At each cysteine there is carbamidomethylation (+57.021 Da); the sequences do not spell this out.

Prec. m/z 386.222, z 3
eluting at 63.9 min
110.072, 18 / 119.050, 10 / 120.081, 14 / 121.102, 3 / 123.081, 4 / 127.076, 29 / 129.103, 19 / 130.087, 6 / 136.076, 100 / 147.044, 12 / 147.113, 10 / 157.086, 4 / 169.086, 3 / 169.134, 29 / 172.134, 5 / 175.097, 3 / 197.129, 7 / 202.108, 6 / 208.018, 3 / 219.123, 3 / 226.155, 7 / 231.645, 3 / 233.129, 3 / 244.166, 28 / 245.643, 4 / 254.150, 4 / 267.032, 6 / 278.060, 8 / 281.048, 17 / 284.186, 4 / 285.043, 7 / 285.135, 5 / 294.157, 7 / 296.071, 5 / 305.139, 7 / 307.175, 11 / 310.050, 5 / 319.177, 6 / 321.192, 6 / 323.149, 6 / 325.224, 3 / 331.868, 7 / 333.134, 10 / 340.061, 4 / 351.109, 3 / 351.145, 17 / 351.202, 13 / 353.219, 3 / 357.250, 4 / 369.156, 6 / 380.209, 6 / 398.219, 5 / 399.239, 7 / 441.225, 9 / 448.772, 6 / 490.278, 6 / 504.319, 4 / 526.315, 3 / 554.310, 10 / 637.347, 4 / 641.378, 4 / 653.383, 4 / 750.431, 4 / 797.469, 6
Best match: YPVGVHFLPK
Chance of being right: 0.99
Other contenders: none
Formula: C58H85N13O12 | Monoisotopic mass: 1155.6441 Da | Explained intensity: 50% | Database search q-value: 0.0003 | Source protein: Adenosylhomocysteinase (AHCY, P23526) | Position in protein: 379-388 | Observed mass: 1155.644 Da | Residues the ladder does not order: G4-V5
Peak assignments:
mz,ion
110.072,imm(H)
120.081,imm(F)
129.103,y1-18
130.087,y1-17
136.076,imm(Y)
147.113,y1
226.155,y2-18
233.129,a2
244.166,y2
254.150,int(PVG)
294.157,int(GVH)
321.192,y5^2
331.868,y9^3
353.219,int(PVGV)
357.250,y3
398.219,int(HFL)
399.239,y7^2
441.225,int(GVHF)
448.772,y8^2
490.278,int(PVGVH)
504.319,y4
637.347,int(PVGVHF)
641.378,y5
797.469,y7

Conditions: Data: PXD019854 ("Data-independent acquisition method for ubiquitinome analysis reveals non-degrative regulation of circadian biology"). Biological source: Homo sapiens. Experimental condition: strain: U2OS; material: cells; treatment: MG132 (proteasome inhibitor); dose: 10 µM; time: 4 h; medium: DMEM with 10% fetal bovine serum; extract: diGly (K-ε-GG) antibody enrichment; fraction: pool P2. Protein digestion was performed with trypsin. The peptide ions were fragmented by HCD; the mass spectrometer was Q Exactive.